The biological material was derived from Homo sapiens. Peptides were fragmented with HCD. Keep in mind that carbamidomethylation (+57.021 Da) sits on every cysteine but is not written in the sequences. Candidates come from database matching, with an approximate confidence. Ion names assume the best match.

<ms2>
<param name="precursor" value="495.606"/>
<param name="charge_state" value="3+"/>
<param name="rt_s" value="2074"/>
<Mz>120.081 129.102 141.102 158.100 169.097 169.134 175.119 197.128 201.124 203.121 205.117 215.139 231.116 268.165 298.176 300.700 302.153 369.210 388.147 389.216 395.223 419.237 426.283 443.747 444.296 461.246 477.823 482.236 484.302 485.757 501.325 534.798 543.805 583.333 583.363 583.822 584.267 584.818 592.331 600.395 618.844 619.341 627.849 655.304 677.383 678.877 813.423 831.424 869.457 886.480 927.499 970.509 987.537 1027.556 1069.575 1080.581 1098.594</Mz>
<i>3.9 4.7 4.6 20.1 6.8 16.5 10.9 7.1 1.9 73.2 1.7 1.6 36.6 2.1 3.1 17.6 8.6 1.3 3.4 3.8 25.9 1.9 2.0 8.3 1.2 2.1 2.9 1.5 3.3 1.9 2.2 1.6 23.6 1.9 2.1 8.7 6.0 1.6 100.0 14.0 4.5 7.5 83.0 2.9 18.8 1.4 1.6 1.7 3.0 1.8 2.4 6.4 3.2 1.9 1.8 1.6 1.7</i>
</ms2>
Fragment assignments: 141.102 int(AP-CO) | 169.097 int(AP) | 169.134 int(PV-CO) | 175.119 y(1) | 197.128 int(PV) | 201.124 int(VT) | 203.121 a(2) | 231.116 b(2) | 268.165 int(VAP) | 298.176 int(PVT) | 300.700 y(5)²⁺ | 302.153 b(3) | 369.210 int(APVT) | 388.147 int(TGND) | 395.223 y(11)³⁺ | 426.283 int(VGIR) | 443.747 y(8)²⁺ | 484.302 y(4)-NH3 | 485.757 y(9)-NH3²⁺ | 501.325 y(4) | 534.798 y(10)-H2O²⁺ | 543.805 y(10)²⁺ | 583.363 y(5)-NH3 | 583.822 y(11)-NH3²⁺ | 584.267 int(PVTGND) | 592.331 y(11)²⁺ | 600.395 y(5) | 618.844 y(12)-H2O²⁺ | 619.341 y(12)-NH3²⁺ | 627.849 y(12)²⁺ | 677.383 y(13)²⁺ | 869.457 y(8)-NH3 | 886.480 y(8) | 970.509 y(9)-NH3 | 987.537 y(9) | 1069.575 y(10)-NH3
Top hit: MVAPVTGNDVGIRR (firm)
Formula: C62H109N21O19S; Cleavages seen: 9 of 13; Source protein: Syntenin-1 (SDCBP, O00560); Protein positions: 92-105; Stretches of unproven order: G7-D9, G11-R13